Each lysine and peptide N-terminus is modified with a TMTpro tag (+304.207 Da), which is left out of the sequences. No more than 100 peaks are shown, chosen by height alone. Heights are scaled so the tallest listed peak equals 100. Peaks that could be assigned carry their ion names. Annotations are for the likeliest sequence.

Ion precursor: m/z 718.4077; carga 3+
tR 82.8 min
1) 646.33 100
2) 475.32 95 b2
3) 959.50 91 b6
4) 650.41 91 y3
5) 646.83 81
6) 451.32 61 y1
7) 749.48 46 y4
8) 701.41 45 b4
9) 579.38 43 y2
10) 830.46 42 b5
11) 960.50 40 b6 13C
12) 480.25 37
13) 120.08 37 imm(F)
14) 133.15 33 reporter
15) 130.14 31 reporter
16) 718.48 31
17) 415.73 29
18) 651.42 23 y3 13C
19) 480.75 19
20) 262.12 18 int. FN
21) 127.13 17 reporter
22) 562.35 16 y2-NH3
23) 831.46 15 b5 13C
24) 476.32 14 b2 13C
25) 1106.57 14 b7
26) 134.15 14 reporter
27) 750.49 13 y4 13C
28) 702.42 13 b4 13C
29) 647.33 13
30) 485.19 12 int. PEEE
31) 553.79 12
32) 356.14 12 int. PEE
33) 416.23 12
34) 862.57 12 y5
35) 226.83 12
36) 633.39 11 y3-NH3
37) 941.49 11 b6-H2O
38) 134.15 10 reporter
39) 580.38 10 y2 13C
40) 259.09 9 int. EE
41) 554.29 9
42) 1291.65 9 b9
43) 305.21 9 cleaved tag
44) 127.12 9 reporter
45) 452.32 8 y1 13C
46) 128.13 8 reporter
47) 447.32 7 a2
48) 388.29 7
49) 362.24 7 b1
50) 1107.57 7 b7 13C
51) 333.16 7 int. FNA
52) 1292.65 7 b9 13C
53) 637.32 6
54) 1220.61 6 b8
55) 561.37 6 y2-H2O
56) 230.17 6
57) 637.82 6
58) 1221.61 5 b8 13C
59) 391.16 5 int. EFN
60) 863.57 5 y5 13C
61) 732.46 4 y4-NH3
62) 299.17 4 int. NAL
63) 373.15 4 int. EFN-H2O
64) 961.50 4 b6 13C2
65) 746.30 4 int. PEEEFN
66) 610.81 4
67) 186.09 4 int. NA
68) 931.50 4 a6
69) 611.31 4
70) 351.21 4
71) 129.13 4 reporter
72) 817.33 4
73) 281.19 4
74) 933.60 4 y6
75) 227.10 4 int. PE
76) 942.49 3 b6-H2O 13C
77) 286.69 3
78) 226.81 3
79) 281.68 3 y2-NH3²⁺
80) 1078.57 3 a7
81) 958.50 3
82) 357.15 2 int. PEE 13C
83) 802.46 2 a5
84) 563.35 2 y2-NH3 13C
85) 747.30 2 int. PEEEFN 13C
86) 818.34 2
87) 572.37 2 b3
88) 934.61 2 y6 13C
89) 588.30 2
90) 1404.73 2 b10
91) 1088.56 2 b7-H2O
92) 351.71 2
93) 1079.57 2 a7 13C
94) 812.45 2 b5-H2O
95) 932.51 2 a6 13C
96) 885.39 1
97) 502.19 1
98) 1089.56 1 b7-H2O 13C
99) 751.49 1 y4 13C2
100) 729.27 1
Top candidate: GLPEEEFNALVAQK (prob. 99%)
Mods: only the fixed ones
Calculated monoisotopic mass: 2152.2025 Da
Intensity explained: 72%
Cleavages seen: 13 of 13
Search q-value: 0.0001
Measured neutral mass: 2152.201 Da

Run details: Proteolysis was carried out with trypsin. The experiment used Orbitrap Fusion Lumos as its mass spectrometer.